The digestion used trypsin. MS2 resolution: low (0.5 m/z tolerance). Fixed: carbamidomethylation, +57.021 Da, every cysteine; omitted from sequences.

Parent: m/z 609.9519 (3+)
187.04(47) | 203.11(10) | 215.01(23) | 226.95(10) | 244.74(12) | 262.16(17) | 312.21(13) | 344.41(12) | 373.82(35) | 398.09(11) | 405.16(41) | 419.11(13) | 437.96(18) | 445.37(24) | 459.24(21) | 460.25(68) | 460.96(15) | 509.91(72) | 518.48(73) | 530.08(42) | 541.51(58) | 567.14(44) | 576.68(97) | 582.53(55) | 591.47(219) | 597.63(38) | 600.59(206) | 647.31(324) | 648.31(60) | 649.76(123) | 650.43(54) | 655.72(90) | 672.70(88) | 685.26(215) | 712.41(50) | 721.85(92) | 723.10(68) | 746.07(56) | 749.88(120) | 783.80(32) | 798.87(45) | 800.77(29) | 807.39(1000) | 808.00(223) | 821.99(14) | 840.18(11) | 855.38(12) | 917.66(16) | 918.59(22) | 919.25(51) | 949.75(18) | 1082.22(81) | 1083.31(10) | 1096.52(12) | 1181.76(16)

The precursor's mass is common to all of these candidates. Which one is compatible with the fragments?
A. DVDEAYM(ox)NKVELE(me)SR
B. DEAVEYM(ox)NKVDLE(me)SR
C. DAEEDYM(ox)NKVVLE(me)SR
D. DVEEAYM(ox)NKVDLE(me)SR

Answer: A, DVDEAYM(ox)NKVELE(me)SR.

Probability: 0.90
Fragment assignments: 187.04 is a2; 215.01 is b2; 405.16 is y3; 459.24 is b4; 530.08 is b5; 541.51 is b9^2+; 591.47 is b10^2+; 647.31 is y5; 648.31 is y5 M+1; 649.76 is y10^2+; 655.72 is b11^2+; 685.26 is y11^2+; 712.41 is b12^2+; 749.88 is y12^2+; 783.80 is b13^2+; 807.39 is y13^2+; 840.18 is b7; 1082.22 is b9; 1083.31 is b9 M+1